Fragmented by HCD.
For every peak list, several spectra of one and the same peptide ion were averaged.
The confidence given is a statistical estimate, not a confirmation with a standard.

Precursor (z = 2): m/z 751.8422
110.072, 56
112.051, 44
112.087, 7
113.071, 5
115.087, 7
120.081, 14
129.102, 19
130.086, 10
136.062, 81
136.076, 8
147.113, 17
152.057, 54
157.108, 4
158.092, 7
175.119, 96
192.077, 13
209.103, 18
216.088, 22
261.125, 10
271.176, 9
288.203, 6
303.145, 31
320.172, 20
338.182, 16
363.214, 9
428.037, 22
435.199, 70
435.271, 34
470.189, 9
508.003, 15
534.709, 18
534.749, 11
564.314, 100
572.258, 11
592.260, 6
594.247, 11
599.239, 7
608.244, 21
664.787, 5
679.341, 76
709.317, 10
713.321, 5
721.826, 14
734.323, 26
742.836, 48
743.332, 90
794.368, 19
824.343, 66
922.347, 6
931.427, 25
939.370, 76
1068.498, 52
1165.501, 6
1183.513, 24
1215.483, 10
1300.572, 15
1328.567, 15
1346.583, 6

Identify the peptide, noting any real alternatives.
1) YRDHHDDEFIR (99%)

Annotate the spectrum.
Imm-H at 110.072, Imm-R-NH3 at 112.087, Imm-F at 120.081, Imm-Y at 136.076, y(1)-H2O at 157.108, y(1)-NH3 at 158.092, y(1) at 175.119, y(2)-NH3 at 271.176, y(2) at 288.203, b(2)-NH3 at 303.145, b(2) at 320.172, b(3) at 435.199, y(3) at 435.271, b(7)^2 at 470.189, b(8)^2 at 534.709, y(8)^2 at 534.749, y(4) at 564.314, b(4) at 572.258, y(9)^2 at 592.260, b(9)-H2O^2 at 599.239, b(9)^2 at 608.244, b(10)^2 at 664.787, y(5) at 679.341, b(5) at 709.317, p-H2O^2 at 742.836, p-NH3^2 at 743.332, y(6) at 794.368, b(6) at 824.343, b(7)-NH3 at 922.347, y(7) at 931.427, b(7) at 939.370, y(9)-H2O at 1165.501, y(9) at 1183.513, b(9) at 1215.483, a(10) at 1300.572, b(10) at 1328.567

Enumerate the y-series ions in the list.
y1, y2, y3, y4, y5, y6, y7, y8 and y9.

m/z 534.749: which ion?
At m/z 534.749 the ion is y(8)^2, which denotes the last 8 residues (HHDDEFIR), charge 2+.

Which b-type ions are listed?
b2, b3, b4, b5, b6, b7, b8, b9 and b10.

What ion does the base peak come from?
Identity of m/z 564.314: y(4) - the last 4 residues (EFIR), charge 1+.